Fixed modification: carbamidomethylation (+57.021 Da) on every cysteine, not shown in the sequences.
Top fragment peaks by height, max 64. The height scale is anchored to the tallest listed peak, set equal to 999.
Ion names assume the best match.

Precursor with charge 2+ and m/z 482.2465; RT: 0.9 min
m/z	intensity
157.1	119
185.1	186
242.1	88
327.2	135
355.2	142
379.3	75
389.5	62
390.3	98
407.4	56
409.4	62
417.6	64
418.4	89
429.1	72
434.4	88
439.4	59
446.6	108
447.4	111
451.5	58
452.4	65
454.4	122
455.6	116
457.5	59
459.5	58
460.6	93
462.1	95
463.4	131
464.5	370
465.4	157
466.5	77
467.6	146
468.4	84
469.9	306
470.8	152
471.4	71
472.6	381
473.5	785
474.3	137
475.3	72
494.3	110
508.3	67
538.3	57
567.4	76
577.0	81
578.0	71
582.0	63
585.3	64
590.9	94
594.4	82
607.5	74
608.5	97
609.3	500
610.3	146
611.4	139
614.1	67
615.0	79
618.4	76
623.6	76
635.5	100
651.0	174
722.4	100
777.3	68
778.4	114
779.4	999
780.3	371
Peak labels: 779.4 -> y7, 473.5 -> prec-H2O 2+, 609.3 -> y5, 780.3 -> y7 M+1, 185.1 -> b2, 610.3 -> y5 M+1, 355.2 -> b4, 327.2 -> a4, 157.1 -> a2 or y1-H2O, 494.3 -> y4, 722.4 -> y6, 390.3 -> y7 2+, 242.1 -> b3, 567.4 -> b6-H2O, 379.3 -> y3, 585.3 -> b6
Candidates:
1. ALGLDDFGR: 0.99
Mods: none
Formula: C42H66N12O14
Intensity explained: 44%
Cleavages seen: 5 of 8

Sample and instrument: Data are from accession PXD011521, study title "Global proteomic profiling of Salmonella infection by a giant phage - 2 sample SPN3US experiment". Cells pelleted and boiled in SDS buffer; SDS-PAGE with six gel slices per lane; TCEP reduction, iodoacetamide alkylation, trypsin digestion; label-free HPLC-ESI-MS/MS on an LTQ Orbitrap Velos Pro. Protein cleavage by trypsin. The experiment used LTQ Orbitrap Velos as its mass spectrometer. Fragment tolerance: 0.5 m/z.